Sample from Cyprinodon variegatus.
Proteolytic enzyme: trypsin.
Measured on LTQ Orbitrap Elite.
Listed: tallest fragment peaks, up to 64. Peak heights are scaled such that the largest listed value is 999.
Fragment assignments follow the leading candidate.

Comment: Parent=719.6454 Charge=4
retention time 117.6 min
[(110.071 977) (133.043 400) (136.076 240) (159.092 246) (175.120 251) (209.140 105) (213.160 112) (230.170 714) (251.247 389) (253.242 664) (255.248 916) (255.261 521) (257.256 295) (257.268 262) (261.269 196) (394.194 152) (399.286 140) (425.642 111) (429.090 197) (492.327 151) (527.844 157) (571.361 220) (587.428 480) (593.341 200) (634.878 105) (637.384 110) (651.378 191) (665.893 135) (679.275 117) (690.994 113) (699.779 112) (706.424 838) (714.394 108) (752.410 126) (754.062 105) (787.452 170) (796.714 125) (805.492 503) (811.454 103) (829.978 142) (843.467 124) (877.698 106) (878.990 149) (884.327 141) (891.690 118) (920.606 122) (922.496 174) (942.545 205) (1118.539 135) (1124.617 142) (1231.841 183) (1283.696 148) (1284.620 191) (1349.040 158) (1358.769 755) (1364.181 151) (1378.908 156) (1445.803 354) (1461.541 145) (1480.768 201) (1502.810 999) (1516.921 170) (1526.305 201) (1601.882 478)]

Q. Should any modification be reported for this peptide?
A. Yes, it carries a TMT 6/10/11-plex tag on the N-terminus, a TMT 6/10/11-plex tag on K1, carbamidomethylation on C7 and carbamidomethylation on C14.

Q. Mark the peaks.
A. 110.071 = immonium H; 133.043 = immonium C(cam); 136.076 = immonium Y; 159.092 = immonium W; 175.120 = y1; 213.160 = int VI; 230.170 = intact tag; 399.286 = b3++; 492.327 = b4++; 527.844 = b5++; 571.361 = b6++; 587.428 = b1; 593.341 = y5; 651.378 = b7++; 706.424 = y6; 714.394 = b9-H2O++; 805.492 = y7; 843.467 = b12-NH3++; 878.990 = b13-NH3++; 942.545 = y8; 1358.769 = b8; 1445.803 = b9; 1502.810 = b10; 1601.882 = b11

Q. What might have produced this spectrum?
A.
1. [TMT6plex]-K[TMT6plex]PLWASC[Carbamidomethyl]GSGVTAC[Carbamidomethyl]HVILAAYR, 0.99

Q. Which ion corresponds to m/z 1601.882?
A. The peak at m/z 1601.882 is b11: the first 11 residues (KPLWASCGSGV), charge 1+.

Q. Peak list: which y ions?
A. y1, y5, y6, y7 and y8.

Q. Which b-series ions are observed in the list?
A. b1, b3, b4, b5, b6, b7, b8, b9, b10 and b11.